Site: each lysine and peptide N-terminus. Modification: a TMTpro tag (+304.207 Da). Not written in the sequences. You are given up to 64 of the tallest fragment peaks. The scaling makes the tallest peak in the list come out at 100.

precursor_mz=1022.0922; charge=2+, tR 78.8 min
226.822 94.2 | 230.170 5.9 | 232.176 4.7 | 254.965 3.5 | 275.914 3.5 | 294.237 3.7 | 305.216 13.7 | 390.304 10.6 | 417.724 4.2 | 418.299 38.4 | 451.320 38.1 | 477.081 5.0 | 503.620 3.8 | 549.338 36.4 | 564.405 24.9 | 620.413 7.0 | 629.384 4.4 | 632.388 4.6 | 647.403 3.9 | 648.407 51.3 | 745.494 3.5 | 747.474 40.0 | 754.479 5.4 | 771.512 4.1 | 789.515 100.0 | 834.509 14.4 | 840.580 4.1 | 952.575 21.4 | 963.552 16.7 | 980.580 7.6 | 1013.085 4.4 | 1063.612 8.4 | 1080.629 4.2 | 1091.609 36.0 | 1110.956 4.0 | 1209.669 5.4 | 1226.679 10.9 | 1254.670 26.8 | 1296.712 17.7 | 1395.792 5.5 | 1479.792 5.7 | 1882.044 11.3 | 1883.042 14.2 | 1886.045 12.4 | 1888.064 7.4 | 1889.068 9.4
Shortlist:
#1 LMVVSEQYPQLK (prob. 99%)
PTMs: only the fixed ones
Molecular formula: C81[13C]14H157N17[15N]4O25S
Mass error: -1.6 ppm
Share of listed intensity explained: 71%
Taxon: Bdellovibrio bacteriovorus
Precursor neutral mass: 2042.170 Da
Order not shown by the fragments: P9-Q10
Labelled peaks:
451.320	y1
564.405	y2
789.515	y4
952.575	y5
1080.629	y6
1209.669	y7
1296.712	y8
1395.792	y9
418.299	b1
549.338	b2
648.407	b3
747.474	b4
834.509	b5
963.552	b6
1091.609	b7
1254.670	b8
1479.792	b10
1063.612	y6-NH3
390.304	a1
620.413	a3
1226.679	a8
1013.085	precursor-H2O^2+
305.216	whole tag

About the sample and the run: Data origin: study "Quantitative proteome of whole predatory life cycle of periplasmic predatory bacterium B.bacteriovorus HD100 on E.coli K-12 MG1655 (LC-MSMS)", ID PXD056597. In terms of species, the sample is from Bdellovibrio bacteriovorus HD100. Experimental condition: strain: HD100 and K-12 MG1655; material: cell pellet; genotype: wild type; medium: Ca/HEPES buffer. Proteins were cut into peptides with trypsin. Note that the instrument was Orbitrap Fusion Lumos.